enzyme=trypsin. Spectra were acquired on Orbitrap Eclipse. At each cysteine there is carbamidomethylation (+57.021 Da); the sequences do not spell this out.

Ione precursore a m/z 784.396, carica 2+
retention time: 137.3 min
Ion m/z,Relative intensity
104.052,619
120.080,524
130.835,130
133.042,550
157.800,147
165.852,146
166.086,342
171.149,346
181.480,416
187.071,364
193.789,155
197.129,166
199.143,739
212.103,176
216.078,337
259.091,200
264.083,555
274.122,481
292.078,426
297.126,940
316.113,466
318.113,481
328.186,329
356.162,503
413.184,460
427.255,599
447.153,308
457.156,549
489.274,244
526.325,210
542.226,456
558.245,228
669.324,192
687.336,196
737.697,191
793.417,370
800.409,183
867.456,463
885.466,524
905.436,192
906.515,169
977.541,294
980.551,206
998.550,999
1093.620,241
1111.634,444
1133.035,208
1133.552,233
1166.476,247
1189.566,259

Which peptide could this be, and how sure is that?
VVLDVGSGTGILCMF (99%)

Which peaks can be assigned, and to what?
b11 998.550, y2 297.126, b2 199.143, imm. M 104.052, b4 427.255, CM-CO internal 264.083, imm. C(cam) 133.042, y3 457.156, imm. F 120.080, b10 885.466, LC internal 274.122, b10-H2O 867.456, b12 1111.634, CM internal 292.078, a2 171.149, y1 166.086, VLD internal 328.186, b12-H2O 1093.620, b5 526.325